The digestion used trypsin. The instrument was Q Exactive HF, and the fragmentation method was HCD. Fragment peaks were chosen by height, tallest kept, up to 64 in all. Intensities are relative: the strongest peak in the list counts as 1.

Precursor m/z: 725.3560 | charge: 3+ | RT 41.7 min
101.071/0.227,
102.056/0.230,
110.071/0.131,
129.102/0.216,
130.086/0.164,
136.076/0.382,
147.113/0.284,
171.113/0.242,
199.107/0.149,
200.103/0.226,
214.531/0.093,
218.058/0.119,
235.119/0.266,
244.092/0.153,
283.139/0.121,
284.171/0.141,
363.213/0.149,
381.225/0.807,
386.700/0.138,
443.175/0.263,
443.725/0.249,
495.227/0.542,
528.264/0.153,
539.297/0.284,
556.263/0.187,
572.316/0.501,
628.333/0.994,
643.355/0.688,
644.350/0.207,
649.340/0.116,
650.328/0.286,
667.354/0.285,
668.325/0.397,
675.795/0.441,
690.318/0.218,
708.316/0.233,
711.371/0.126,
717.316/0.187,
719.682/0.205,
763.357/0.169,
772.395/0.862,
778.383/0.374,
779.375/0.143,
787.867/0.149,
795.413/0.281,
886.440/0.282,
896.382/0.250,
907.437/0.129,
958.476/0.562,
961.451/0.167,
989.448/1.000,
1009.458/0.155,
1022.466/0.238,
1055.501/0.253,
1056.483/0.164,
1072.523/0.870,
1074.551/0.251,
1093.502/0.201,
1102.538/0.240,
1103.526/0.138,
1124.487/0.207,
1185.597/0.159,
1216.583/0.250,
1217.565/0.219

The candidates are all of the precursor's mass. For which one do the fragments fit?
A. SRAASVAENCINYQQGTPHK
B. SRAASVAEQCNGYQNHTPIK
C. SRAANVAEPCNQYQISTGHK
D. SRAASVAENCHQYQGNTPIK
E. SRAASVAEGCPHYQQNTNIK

Select A (SRAASVAENCINYQQGTPHK).

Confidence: high
Labelled peaks:
ion	m/z
b10	989.448
y9	1072.523
b8	772.395
y3	381.225
b7	643.355
y8	958.476
b10^2+	495.227
b6	572.316
imm. Y	136.076
y7-17	778.383
y6-17	650.328
y6	667.354
y1	147.113
y5	539.297
b9	886.440
y7	795.413
internal PH	235.119
y9-17	1055.501
b12	1216.583
b9^2+	443.725
internal VA	171.113
b11	1102.538
imm. E	102.056
imm. Q	101.071
b13^2+	690.318
y1-18	129.102
precursor-17^3+	719.682
a10	961.451
y1-17	130.086
y10	1185.597
internal EN	244.092
internal TP	199.107
y3-18	363.213
y2	284.171
b8^2+	386.700
imm. H	110.071
internal NC	218.058
y6-18	649.340